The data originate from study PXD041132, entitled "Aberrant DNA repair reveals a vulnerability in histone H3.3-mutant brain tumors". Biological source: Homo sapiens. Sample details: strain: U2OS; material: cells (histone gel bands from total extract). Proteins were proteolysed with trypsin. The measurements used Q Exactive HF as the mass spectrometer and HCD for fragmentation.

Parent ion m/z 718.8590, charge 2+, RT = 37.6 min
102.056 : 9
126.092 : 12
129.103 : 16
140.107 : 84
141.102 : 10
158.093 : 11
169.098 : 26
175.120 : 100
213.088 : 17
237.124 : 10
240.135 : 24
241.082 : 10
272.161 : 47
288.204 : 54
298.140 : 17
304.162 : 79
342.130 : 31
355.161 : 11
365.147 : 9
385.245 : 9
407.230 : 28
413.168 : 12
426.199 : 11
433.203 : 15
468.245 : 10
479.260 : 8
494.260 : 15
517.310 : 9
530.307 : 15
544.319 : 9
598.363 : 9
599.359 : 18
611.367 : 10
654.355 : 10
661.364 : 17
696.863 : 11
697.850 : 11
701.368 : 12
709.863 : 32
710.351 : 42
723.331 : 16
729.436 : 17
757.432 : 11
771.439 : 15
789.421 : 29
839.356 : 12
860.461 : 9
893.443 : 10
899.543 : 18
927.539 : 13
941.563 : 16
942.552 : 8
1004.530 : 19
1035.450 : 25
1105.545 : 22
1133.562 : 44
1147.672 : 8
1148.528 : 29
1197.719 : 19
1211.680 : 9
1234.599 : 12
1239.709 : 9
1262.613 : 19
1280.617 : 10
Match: SK(prop)LGRYNEEER, probable
Modifications: propionylation on K2 | Elemental formula: C60H97N19O22 | Calculated mass: 1435.7056 Da | Precursor mass error: -1.5 ppm | Residues whose order the peaks leave open: S1-K2, G4-R5, Y6-E8
Fragment annotation: imm E (102.06); y1-NH3 (158.09); y1 (175.12); b2 (272.16); y2 (304.16); b3 (385.25); y3 (433.20); b5 (598.36); prec-H2O++ (709.86); prec-NH3++ (710.35); y6 (839.36); y8-NH3 (1035.45); b9 (1133.56); y9-NH3 (1148.53); b10 (1262.61)